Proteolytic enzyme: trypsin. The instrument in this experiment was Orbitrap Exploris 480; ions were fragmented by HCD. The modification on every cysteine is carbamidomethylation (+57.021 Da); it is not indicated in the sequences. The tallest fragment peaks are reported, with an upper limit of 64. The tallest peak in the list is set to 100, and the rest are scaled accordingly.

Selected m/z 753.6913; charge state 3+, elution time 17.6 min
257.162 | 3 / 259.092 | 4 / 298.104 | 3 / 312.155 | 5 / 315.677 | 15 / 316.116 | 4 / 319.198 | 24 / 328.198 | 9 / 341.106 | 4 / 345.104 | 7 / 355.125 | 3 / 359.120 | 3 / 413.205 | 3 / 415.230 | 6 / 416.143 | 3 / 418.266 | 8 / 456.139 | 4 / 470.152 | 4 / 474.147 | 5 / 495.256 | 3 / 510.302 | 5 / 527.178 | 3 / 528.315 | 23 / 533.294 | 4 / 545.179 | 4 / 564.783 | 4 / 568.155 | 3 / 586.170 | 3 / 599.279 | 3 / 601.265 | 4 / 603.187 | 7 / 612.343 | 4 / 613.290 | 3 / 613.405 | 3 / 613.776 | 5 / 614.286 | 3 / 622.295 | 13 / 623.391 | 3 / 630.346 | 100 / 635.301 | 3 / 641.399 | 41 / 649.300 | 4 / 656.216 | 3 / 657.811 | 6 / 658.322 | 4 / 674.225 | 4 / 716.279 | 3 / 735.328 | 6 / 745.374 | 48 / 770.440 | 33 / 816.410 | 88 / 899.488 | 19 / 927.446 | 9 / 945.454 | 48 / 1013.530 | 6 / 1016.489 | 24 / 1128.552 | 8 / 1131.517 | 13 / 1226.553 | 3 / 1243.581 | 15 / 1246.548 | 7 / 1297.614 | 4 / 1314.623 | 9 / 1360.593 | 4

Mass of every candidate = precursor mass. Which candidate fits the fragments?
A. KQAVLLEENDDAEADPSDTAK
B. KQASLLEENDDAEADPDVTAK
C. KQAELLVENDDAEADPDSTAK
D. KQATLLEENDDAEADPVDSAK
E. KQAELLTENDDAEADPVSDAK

The peptide is KQASLLEENDDAEADPDVTAK (B).

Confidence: very strong
Marked peaks:
mz,ion
257.162,b2
259.092,int. EE
298.104,int. DAE-H2O
312.155,int. PDV
315.677,y6 2+
316.116,int. DAE
319.198,y3
328.198,b3
345.104,int. NDD
359.120,int. END
413.205,int. PDVT
415.230,b4
416.143,int. NDDA
418.266,y4
474.147,int. ENDD
510.302,b5-H2O
528.315,b5
533.294,y5
564.783,b10 2+
613.290,b11-H2O 2+
613.405,a6
613.776,b11-NH3 2+
622.295,b11 2+
623.391,b6-H2O
630.346,y6
641.399,b6
649.300,b12-NH3 2+
657.811,b12 2+
745.374,y7
770.440,b7
816.410,y8
899.488,b8
927.446,y9-H2O
945.454,y9
1013.530,b9
1016.489,y10
1128.552,b10
1131.517,y11
1226.553,b11-NH3
1243.581,b11
1246.548,y12
1314.623,b12
1360.593,y13